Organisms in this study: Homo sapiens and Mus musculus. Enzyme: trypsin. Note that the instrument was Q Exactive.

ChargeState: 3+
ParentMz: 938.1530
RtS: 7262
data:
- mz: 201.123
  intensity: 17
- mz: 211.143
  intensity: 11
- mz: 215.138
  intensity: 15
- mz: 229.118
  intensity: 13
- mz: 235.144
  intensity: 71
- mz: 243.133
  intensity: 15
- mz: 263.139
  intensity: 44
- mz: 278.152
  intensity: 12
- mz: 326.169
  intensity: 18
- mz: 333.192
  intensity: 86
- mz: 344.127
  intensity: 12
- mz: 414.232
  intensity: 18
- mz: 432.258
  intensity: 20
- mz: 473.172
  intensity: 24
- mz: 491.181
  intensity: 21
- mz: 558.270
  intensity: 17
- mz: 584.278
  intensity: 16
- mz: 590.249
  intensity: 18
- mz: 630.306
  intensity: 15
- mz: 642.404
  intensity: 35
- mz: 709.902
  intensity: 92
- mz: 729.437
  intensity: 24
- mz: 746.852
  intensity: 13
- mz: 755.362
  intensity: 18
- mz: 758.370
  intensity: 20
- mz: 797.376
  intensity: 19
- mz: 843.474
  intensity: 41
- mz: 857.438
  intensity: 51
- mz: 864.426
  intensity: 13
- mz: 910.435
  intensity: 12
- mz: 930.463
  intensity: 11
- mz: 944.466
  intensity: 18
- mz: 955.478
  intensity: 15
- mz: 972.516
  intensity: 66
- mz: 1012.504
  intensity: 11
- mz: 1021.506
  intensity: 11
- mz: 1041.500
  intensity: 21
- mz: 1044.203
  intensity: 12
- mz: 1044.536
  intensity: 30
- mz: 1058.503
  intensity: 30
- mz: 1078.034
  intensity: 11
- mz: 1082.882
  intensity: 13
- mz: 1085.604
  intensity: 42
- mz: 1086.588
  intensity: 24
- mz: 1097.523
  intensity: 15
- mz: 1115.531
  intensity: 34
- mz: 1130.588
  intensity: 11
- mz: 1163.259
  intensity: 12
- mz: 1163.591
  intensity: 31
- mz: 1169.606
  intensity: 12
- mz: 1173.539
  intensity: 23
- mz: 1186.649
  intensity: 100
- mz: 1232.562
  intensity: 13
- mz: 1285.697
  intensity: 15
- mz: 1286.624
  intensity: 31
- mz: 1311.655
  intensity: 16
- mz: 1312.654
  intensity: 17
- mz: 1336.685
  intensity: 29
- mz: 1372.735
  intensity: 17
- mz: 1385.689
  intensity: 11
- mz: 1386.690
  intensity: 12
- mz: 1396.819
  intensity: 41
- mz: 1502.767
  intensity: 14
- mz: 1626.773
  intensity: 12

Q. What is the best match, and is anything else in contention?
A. KADVSEQVSNGPVESVTLENSPLVWK
Probability correct: 0.99

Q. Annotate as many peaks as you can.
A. 201.123 internal-VT; 211.143 internal-PL; 215.138 internal-TL; 229.118 internal-VE; 243.133 internal-LE; 326.169 internal-PVE; 333.192 y2; 414.232 b4; 432.258 y3; 558.270 b11++; 630.306 b6; 642.404 y5; 729.437 y6; 755.362 b15-H2O++; 758.370 b7; 843.474 y7; 857.438 b8; 864.426 b17++; 944.466 b9; 955.478 y8-NH3; 972.516 y8; 1041.500 b10-NH3; 1058.503 b10; 1085.604 y9; 1097.523 b11-H2O; 1115.531 b11; 1169.606 y10-NH3; 1186.649 y10; 1285.697 y11; 1311.655 b13; 1312.654 b13 iso1; 1372.735 y12; 1626.773 b16

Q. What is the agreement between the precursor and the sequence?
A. +2.9 ppm, based on a calculated m/z of 938.1503.